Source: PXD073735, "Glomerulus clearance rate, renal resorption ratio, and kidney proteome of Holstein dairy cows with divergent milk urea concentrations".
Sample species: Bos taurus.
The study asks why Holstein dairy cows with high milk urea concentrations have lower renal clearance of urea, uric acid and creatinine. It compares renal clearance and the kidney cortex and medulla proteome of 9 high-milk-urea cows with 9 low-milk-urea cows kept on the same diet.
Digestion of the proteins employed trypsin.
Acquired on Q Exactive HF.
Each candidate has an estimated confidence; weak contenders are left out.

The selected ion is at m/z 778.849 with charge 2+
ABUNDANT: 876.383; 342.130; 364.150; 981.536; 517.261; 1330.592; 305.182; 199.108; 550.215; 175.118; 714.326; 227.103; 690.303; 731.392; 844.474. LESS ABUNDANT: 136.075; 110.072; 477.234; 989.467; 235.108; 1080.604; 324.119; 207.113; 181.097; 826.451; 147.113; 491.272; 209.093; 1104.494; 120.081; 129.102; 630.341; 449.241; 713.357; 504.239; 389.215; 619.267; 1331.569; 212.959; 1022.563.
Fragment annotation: 175.118 is y1 +R | 389.215 is y3 +VD | 504.239 is y4 +D | 619.267 is y5 +D | 690.303 is y6 +A | 876.383 is y7 +W | 989.467 is y8 +I | 1104.494 is y9 +D | 1330.592 is y11 +PE | 714.326 is y12(2+) +P | 227.103 is b2 +EP | 209.093 is b2-H2O | 550.215 is b5-H2O | 199.108 is a2 | 324.119 is PED-H2O internal | 342.130 is PED internal
Putative IDs:
1. EPPEDIWADDVDR (99%)
Modifications: none
Elemental formula: C67H97N17O26
Share of listed intensity explained: 46%
Protein: Pyruvate kinase (PKLR, A0AAA9SCU3)
Taxon: Bos taurus
Stretches of unproven order: P3-E4, V11-D12